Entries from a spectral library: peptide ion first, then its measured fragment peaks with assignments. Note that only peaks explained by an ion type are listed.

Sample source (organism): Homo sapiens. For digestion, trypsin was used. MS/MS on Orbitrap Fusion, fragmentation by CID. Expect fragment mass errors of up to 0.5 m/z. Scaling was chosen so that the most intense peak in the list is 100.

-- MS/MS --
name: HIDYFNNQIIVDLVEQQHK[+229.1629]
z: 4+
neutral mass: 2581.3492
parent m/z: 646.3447
376.23(13%) y1
449.66(13%) y5++
452.77(9%) b7++
480.28(11%) y10+++
499.25(18%) y6++
516.85(42%) b8++
555.93(12%) y7++
573.36(58%) b9++
613.20(34%) y8++
629.84(27%) b10++
662.97(86%) y9++
679.50(24%) b11++
719.30(100%) y10++
736.68(9%) b18+++ or b12++
776.02(57%) y11++
793.45(9%) b13++
839.87(9%) y12++
843.05(11%) b14++
898.50(5%) y5
907.69(6%) b15++
1032.34(16%) b8
1033.50(4%) b8 M+1
1145.49(8%) b9
Confidence in the match: 0.99

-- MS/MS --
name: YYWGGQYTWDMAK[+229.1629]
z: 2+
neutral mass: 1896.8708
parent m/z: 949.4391
327.15(6%) b2
376.14(22%) y1
377.11(5%) y1 M+1
429.19(5%) y2-H2O
447.22(12%) y2
570.14(5%) b4
578.42(8%) y3
693.30(29%) y4
694.30(11%) y4 M+1
755.22(10%) b6
786.78(100%) y11++
879.43(35%) y5
980.42(37%) y6
1019.34(9%) b8
1126.39(5%) y7-NH3
1143.57(23%) y7
1187.47(6%) b9-H2O
1188.46(10%) b9-NH3
1205.39(6%) b9
1328.56(10%) y9
1385.63(14%) y10
1505.52(8%) b12-NH3
1522.48(10%) b12
Confidence in the match: 0.99

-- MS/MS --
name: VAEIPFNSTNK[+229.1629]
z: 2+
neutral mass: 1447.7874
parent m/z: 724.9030
300.06(13%) b3
376.23(3%) y1
385.12(8%) a4
413.21(16%) b4
490.32(3%) y2
510.23(4%) b5
518.78(55%) y7++
575.30(13%) y8++
591.21(5%) y3
639.88(5%) y9++
657.31(2%) b6
678.22(6%) y4
771.21(3%) b7
792.28(4%) y5
858.41(4%) b8
939.49(2%) y6
959.44(1%) b9
1019.47(3%) y7-NH3
1036.53(100%) y7
1037.61(8%) y7 M+1
1073.52(1%) b10
1149.61(2%) y8
Confidence in the match: 0.99